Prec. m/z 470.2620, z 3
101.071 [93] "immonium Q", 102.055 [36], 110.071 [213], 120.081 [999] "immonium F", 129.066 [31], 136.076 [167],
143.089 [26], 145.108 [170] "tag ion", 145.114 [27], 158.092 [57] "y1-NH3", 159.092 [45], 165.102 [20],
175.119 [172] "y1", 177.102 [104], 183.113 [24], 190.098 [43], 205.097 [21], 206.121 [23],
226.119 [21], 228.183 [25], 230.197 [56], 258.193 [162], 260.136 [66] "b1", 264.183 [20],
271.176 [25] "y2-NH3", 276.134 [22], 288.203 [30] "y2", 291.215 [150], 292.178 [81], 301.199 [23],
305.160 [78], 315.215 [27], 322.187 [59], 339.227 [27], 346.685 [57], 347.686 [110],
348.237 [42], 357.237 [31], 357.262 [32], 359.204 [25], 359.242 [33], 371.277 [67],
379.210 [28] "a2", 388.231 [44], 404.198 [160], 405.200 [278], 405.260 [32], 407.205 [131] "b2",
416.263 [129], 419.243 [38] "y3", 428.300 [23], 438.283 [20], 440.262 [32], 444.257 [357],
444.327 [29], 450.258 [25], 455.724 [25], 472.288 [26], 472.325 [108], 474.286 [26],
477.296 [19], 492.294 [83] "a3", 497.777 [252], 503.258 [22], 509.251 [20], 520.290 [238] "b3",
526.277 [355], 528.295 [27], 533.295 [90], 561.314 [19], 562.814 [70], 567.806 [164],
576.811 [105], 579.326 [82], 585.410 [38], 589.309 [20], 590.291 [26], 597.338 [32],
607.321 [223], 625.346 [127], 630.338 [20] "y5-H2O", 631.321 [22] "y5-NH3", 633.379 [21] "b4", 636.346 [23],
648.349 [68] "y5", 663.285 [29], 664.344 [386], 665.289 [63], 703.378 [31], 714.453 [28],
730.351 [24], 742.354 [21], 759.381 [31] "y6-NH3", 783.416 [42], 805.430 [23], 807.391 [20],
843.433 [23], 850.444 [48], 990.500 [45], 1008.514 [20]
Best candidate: [iTRAQ4plex]-DFLLQQTMLR, high
Modified residues: an iTRAQ 4-plex tag on the N-terminus
Precursor mass error: -1.7 ppm
Intensity explained: 28%
Backbone bonds with an ion: 8 of 9
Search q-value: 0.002
Protein match: Lactoylglutathione lyase (Glo1, Q9CPU0)
Position in protein: 29-38
Stretches of unproven order: Q6-T7

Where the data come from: Biological source: Mus musculus. Recorded for this sample: material: sperm; itraq mix: Cmtm4 knockout and wild type. Digestion: trypsin. Data acquired on Q Exactive.